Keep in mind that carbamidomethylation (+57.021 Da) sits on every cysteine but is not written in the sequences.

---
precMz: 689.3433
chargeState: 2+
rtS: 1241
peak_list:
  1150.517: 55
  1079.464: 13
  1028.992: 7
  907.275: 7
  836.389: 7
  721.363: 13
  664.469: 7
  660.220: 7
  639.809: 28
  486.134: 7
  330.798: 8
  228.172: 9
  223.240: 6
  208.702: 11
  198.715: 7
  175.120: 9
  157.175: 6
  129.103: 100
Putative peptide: VKADQDSEAMKR
Est. probability: 0.99
Lower-ranked matches: none
PTMs: none
Molecular formula: C55H96N18O21S
Calculated mass: 1376.6718 Da
Precursor error: +0.2 ppm
Bonds covered: 6 of 11
Taxon: Homo sapiens
Observed mass: 1376.672 Da
Order not shown by the fragments: D4-Q5, S7-K11
What each peak is:
175.120  y1
228.172  b2
639.809  y11^2
721.363  y6
836.389  y7
1079.464  y9
1150.517  y10

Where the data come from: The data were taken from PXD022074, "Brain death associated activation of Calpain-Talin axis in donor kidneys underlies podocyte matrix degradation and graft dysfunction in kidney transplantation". The sample was prepared from Homo sapiens. Sample details: run type: fraction series; material: kidney cortex biopsy, pooled; fraction: gel slice 03. Peptides were produced with trypsin as the protease. The mass spectrometer used for acquisition was Q Exactive HF.